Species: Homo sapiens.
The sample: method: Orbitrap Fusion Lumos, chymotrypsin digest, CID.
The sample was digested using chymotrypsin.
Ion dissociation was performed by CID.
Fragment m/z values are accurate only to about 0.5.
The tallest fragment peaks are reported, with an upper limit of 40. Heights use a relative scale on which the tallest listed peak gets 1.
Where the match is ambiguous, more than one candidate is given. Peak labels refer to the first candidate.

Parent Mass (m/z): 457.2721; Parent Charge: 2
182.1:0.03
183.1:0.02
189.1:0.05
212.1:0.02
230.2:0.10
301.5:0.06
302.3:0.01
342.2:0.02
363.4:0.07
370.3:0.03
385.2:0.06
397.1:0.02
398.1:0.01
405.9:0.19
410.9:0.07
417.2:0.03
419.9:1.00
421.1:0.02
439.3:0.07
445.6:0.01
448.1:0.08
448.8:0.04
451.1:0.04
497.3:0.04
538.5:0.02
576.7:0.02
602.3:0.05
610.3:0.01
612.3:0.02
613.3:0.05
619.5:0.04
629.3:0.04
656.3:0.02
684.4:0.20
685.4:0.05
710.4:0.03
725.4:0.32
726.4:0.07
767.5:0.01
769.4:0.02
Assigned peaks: 189.1 is y2, 212.1 is b2-H2O, 230.2 is b2, 370.3 is a4, 417.2 is y4, 419.9 is b8^2, 448.1 is parent-H2O^2, 497.3 is b5, 612.3 is b6, 613.3 is y6, 684.4 is y7, 685.4 is y7 iso1, 725.4 is b7, 726.4 is b7 iso1
Matches:
  TKAPVDLLG 99%
PTMs: none
Elemental formula: C41H72N10O13
Theoretical neutral mass: 912.5280 Da
Error: +1.8 ppm
Explained intensity: 68%
Backbone bonds with an ion: 6 of 8
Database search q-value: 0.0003
Organism: Homo sapiens
Measured neutral mass: 912.530 Da